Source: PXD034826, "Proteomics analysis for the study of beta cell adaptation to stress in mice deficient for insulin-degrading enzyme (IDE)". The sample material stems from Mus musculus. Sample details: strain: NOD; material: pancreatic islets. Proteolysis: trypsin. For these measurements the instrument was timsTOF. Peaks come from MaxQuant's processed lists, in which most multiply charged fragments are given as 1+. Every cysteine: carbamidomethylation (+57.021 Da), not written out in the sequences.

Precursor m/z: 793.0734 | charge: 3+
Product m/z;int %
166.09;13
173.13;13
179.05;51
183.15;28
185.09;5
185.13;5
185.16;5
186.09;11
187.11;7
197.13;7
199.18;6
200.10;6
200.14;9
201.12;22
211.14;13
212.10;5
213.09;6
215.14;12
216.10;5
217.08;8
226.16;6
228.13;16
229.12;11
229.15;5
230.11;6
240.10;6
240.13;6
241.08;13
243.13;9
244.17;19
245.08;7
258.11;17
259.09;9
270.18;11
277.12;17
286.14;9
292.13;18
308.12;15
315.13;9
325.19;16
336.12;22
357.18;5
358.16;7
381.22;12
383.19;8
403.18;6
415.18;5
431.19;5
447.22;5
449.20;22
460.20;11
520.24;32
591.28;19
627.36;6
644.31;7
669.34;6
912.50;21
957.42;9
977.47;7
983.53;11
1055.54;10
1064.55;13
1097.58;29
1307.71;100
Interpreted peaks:
mz,ion
1307.71,y12
1097.58,y10
912.50,y8
244.17,y2
325.19,internal PIN
381.22,y3
983.53,y9
286.14,b3
315.13,internal EGQ
957.42,b9
627.36,y5
226.16,y2-H2O
415.18,b4
357.18,internal AGDL
Sequences that fit:
* GVEEGQEQ[+0.9840]VIPINAGDLFVHPK, probability 45%
* GVEEGQ[+0.9840]EQVIPINAGDLFVHPK, probability 40%
Organism: Mus musculus | Precursor neutral mass: 2376.198 Da